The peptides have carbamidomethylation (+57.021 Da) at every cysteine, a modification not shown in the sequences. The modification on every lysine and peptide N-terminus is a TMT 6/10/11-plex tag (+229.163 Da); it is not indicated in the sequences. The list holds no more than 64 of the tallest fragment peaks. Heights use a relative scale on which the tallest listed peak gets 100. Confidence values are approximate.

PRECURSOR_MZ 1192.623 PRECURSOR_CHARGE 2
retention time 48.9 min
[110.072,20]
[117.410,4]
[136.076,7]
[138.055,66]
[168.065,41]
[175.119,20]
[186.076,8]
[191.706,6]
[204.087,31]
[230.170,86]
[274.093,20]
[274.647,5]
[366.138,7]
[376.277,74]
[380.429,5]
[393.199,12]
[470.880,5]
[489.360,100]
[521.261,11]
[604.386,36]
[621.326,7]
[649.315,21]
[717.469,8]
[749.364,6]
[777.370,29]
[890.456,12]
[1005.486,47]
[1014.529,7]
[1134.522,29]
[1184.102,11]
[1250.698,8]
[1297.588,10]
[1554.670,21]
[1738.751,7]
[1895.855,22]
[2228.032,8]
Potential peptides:
  M(+31.99)QQQLDEYQELLDIK, 90%
Formula: C98[13C]8H172N22[15N]2O35S
Cleavages seen: 13 of 14
Measured neutral mass: 2383.231 Da
Matched peaks: y1 (376.28), y2 (489.36), y3 (604.39), y4 (717.47), y8 (1250.70), b1 (393.20), b2 (521.26), b3 (649.32), b4 (777.37), b5 (890.46), b6 (1005.49), b7 (1134.52), b8 (1297.59), b10 (1554.67), b13 (1895.86), a3 (621.33), prec-NH3^2 (1184.10), Y immonium (136.08), tag ion (230.17)

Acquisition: Taxonomy: Homo sapiens. Sample conditions: run type: fraction series; material: synovial tissue; mixed groups: rheumatoid arthritis pools and osteoarthritis pools; extract: high pH reversed-phase peptide fraction. Digestion of the proteins employed trypsin. The spectra come from Q Exactive, and fragmentation was by HCD.